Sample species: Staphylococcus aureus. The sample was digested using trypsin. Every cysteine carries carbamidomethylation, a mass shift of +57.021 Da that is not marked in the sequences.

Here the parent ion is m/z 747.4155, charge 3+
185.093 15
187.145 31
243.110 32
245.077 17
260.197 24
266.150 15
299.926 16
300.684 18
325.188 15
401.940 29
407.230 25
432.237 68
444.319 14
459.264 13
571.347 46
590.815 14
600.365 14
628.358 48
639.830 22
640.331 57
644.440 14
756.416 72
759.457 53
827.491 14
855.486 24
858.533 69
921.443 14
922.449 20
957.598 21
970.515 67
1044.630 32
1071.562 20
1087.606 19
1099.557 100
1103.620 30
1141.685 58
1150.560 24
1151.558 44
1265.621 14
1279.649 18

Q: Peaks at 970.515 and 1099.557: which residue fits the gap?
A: The gap comes to 129.042. The residue that fits is glutamate (E), residue mass 129.043.

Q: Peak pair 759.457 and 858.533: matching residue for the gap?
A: The spacing of 99.076 matches valine (V), whose residue mass is 99.068.

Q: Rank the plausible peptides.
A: RFQPVQVDEPSVVDTVAILK
Est. probability: 99%

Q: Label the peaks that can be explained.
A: 185.093 [int(PS)]; 187.145 [y3^2]; 245.077 [int(DE)]; 260.197 [y2]; 325.188 [int(QPV)]; 432.237 [b3]; 444.319 [y4]; 571.347 [y11^2]; 600.365 [a5]; 628.358 [b5]; 644.440 [y6]; 756.416 [b6]; 759.457 [y7]; 827.491 [a7]; 855.486 [b7]; 858.533 [y8]; 957.598 [y9]; 970.515 [b8]; 1044.630 [y10]; 1071.562 [a9]; 1099.557 [b9]; 1141.685 [y11]; 1265.621 [b11-H2O]

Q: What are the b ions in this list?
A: b3, b5, b6, b7, b8 and b9.